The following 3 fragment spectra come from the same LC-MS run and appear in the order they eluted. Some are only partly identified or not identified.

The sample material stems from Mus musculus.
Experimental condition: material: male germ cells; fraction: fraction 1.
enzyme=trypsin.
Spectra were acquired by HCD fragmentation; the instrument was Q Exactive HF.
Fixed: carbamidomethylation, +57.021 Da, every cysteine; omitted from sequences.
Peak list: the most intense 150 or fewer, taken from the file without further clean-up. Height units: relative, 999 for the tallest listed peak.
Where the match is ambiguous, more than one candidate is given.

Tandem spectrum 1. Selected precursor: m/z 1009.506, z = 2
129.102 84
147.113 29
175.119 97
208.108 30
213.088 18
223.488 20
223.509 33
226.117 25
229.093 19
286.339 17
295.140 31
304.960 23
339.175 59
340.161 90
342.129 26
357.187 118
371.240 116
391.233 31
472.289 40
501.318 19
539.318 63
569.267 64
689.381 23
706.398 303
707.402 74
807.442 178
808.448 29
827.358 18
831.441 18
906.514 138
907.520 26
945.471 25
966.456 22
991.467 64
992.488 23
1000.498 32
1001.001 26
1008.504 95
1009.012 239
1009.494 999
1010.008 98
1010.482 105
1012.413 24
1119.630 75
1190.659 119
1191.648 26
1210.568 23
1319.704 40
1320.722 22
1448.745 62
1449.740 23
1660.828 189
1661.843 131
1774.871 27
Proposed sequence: KNNPDEEANVVTPHTPVR as its M+1 isotope - very strong, 99%
Share of listed intensity explained: 56%; Bonds covered: 12 of 17; Species: Mus musculus
Fragment annotation: 175.12 (y1 +R), 371.24 (y3 +PV), 472.29 (y4 +T), 706.40 (y6 +PH), 807.44 (y7 +T), 906.51 (y8 +V), 1119.63 (y10 +NV), 1190.66 (y11 +A), 1319.70 (y12 +E), 1448.75 (y13 +E), 1660.83 (y15 +PD), 1774.87 (y16 +N), 357.19 (b3 +KNN), 569.27 (b5 +PD), 827.36 (b7 +EE), 1210.57 (b11), 226.12 (b2-NH3), 339.18 (b3-H2O), 340.16 (b3-NH3), 1000.50 (prec-NH3^2), 1009.01 (prec^2), 213.09 (int PD), 229.09 (int NN), 342.13 (int PDE), 707.40 (y6 13C), 808.45 (y7 13C), 907.52 (y8 13C), 1001.00 (prec-NH3^2 13C), 1449.74 (y13 13C), 1661.84 (y15 13C)

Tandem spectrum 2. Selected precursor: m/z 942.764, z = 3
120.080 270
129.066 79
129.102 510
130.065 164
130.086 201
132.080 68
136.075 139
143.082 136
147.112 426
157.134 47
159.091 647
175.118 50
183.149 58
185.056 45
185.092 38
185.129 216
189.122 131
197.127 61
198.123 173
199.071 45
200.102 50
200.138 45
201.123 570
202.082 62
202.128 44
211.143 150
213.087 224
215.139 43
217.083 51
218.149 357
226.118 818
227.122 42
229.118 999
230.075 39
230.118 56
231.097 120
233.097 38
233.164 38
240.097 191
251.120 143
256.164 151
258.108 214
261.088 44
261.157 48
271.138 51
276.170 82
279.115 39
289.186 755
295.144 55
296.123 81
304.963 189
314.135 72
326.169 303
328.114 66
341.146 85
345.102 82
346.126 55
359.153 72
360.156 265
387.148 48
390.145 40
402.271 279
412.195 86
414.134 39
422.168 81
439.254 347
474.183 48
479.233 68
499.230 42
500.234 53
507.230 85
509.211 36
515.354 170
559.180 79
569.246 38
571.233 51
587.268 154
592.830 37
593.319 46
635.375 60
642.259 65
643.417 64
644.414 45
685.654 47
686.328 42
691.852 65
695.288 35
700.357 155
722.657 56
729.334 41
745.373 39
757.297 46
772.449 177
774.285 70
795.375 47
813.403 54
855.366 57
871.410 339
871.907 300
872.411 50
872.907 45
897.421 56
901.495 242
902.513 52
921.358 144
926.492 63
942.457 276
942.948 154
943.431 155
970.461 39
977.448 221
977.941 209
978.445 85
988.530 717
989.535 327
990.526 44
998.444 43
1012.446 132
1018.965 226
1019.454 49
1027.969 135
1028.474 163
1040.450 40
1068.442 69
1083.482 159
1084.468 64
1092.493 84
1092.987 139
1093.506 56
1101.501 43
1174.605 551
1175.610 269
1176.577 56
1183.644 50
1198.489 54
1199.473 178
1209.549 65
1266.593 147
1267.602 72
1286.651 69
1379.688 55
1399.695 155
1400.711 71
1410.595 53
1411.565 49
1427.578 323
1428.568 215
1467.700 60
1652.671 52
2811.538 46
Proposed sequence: VEMFFKDDAN[+0.9840]NDPQWSEEQLIAAK - moderate, 70%; or VEMFFKDDANN[+0.9840]DPQWSEEQLIAAK - very weak, 25%
Same sequence; the site is what is uncertain.
Species: Mus musculus
Fragment annotation (first sequence): 147.11 (y1 +K), 218.15 (y2 +A), 289.19 (y3 +A), 402.27 (y4 +I), 515.35 (y5 +L), 643.42 (y6 +Q), 772.45 (y7 +E), 901.50 (y8 +E), 988.53 (y9 +S), 1174.61 (y10 +W), 1399.70 (y12 +PQ), 700.36 (y12^2), 229.12 (b2 +VE), 360.16 (b3 +M), 507.23 (b4 +F), 897.42 (b7 +FKD), 1012.45 (b8 +D), 1083.48 (b9 +A), 1198.49 (b10 +N[+0.9840]), 1427.58 (b12 +ND), 1652.67 (b14 +PQ), 129.10 (y1-H2O), 130.09 (y1-NH3), 200.14 (y2-H2O), 691.85 (y12-NH3^2), 201.12 (a2), 479.23 (a4), 143.08 (int AA), 157.13 (int IA-CO), 185.09 (int DP-CO), 185.13 (int IA), 198.12 (int PQ-CO), 199.07 (int SE-H2O), 202.08 (int N[+0.9840]N-CO), 213.09 (int DP), 217.08 (int SE), 226.12 (int PQ), 230.08 (int N[+0.9840]N), 233.10 (int EM-CO), 240.10 (int EQ-H2O), 251.12 (int MF-CO), 256.16 (int IAA), 258.11 (int EQ), 261.09 (int EM), 276.17 (int FK), 279.12 (int MF), 295.14 (int FF), 328.11 (int SEE-H2O), 341.15 (int DPQ), 345.10 (int N[+0.9840]ND), 346.13 (int SEE), 359.15 (int KDD), 387.15 (int EEQ), 412.20 (int PQW), 474.18 (int SEEQ), 499.23 (int PQWS), 500.23 (int EEQL), 120.08 (immonium F), 159.09 (immonium W), 202.13 (a2 13C), 227.12 (int PQ 13C), 644.41 (y6 13C), 989.54 (y9 13C), 1175.61 (y10 13C), 1400.71 (y12 13C)

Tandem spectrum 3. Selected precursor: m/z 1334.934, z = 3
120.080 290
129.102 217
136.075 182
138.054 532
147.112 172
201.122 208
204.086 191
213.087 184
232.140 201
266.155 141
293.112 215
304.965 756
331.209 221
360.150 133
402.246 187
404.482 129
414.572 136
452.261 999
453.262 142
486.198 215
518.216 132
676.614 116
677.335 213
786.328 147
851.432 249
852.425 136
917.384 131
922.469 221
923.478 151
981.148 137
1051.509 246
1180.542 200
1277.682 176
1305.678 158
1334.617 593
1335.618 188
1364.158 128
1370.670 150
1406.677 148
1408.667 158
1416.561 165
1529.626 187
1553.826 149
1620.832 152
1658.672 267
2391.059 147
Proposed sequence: YEEGLVHN[+0.9840]GWDDLEFLSDITEEDLEEAGVQDPAHK as its M+2 isotope - strong, 90%
Share of listed intensity explained: 45%; Bonds covered: 11 of 34; Species: Mus musculus
Fragment annotation: 147.11 (y1 +K), 452.26 (y4 +PAH), 851.43 (y8), 922.47 (y9 +A), 1051.51 (y10 +E), 1180.54 (y11 +E), 1408.67 (y13 +DL), 293.11 (b2 +YE), 1416.56 (b12), 1529.63 (b13 +L), 1658.67 (b14 +E), 129.10 (y1-H2O), 677.34 (y6-H2O), 201.12 (int LS), 213.09 (int DP), 120.08 (immonium F), 136.08 (immonium Y), 453.26 (y4 13C), 923.48 (y9 13C)